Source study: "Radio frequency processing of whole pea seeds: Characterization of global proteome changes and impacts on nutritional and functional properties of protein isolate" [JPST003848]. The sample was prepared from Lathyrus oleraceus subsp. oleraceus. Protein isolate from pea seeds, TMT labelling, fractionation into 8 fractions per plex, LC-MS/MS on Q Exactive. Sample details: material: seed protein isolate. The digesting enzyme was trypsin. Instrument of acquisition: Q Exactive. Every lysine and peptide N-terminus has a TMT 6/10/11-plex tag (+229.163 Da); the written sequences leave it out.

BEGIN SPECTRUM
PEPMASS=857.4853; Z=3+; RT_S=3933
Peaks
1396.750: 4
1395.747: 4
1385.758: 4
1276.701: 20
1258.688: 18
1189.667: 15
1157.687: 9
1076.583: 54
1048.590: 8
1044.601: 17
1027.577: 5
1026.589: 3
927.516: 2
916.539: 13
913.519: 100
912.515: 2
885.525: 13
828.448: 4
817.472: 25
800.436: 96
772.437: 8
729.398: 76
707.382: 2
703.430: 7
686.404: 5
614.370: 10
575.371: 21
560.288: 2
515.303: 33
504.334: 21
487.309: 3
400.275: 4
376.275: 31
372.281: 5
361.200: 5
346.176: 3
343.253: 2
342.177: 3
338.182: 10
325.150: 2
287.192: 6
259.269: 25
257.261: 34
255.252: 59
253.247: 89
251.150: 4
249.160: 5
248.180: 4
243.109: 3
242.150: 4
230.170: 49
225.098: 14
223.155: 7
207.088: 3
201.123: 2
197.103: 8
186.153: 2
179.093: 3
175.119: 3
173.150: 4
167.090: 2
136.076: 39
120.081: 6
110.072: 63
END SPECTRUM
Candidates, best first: {"GLDVDALYISHIQVNQAQK": "very strong"}
Modifications: only the fixed ones | Molecular formula: C109[13C]8H190N28[15N]2O34 | Monoisotopic mass: 2569.4270 Da | Intensity explained: 76% | Backbone bonds with an ion: 18 of 18 | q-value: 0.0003 | Measured neutral mass: 2569.434 Da | Order not fixed by the main ion series: none
Fragment annotation: 376.275 is y1+ +K | 504.334 is y2+ +Q | 575.371 is y3+ +A | 703.430 is y4+ +Q | 817.472 is y5+ +N | 916.539 is y6+ +V | 1044.601 is y7+ +Q | 1157.687 is y8+ +I | 287.192 is b1+ +G | 400.275 is b2+ +L | 515.303 is b3+ +D | 614.370 is b4+ +V | 729.398 is b5+ +D | 800.436 is b6+ +A | 913.519 is b7+ +L | 1076.583 is b8+ +Y | 1189.667 is b9+ +I | 1276.701 is b10+ +S | 707.382 is b11++ +H | 686.404 is y4-NH3+ | 1027.577 is y7-NH3+ | 912.515 is y14-H2O++ | 1258.688 is b10-H2O+ | 1395.747 is b11-H2O+ | 372.281 is a2+ | 487.309 is a3+ | 772.437 is a6+ | 885.525 is a7+ | 1048.590 is a8+ | 197.103 is internal-SH-CO | 201.123 is internal-IS | 207.088 is internal-SH-H2O | 223.155 is internal-HI-CO | 225.098 is internal-SH | 242.150 is internal-IQ | 243.109 is internal-NQ | 251.150 is internal-HI | 338.182 is internal-ISH | 342.177 is internal-QVN | 110.072 is imm. H | 136.076 is imm. Y | 230.170 is intact tag | 1396.750 is b11-H2O+ 13C